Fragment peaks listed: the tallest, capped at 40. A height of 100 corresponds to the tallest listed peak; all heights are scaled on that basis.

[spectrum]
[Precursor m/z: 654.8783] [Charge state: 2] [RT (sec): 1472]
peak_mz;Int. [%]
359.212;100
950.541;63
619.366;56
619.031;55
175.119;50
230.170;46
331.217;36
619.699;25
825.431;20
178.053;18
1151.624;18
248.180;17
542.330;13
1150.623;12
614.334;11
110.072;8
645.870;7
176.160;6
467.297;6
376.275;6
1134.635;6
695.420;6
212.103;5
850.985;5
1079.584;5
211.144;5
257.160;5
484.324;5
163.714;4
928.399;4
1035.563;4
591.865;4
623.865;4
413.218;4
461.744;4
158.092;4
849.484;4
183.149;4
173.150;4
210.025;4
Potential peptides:
1) (+229.16)-EPASPNPLVR (high, 99%)
Mods: a TMT 6/10/11-plex tag on the N-terminus
Error: +1.5 ppm
Matched intensity: 57%
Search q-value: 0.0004
Observed mass: 1307.742 Da
Cleavage: one end was not made by the enzyme
Stretches of unproven order: P2-S4, P5-N6, P7-L8
Ions assigned: b1 (359.212), y9 (950.541), y1 (175.119), intact tag (230.170), a1 (331.217), b6 (825.431), b4 (614.334), p-H2O++ (645.870), y4-NH3 (467.297), b9 (1134.635), y6 (695.420), int PN (212.103), int PL (211.144), y2-NH3 (257.160), y4 (484.324), b8 (1035.563), y1-NH3 (158.092), int PL-CO (183.149)

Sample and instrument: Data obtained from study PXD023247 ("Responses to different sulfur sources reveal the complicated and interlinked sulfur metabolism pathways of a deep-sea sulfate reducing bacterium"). The specimen is from Oceanidesulfovibrio marinus. The sample: run type: fraction series; strain: CS1; material: cells. Proteins were proteolysed with trypsin. Precursors were fragmented using HCD; instrument: Q Exactive Plus.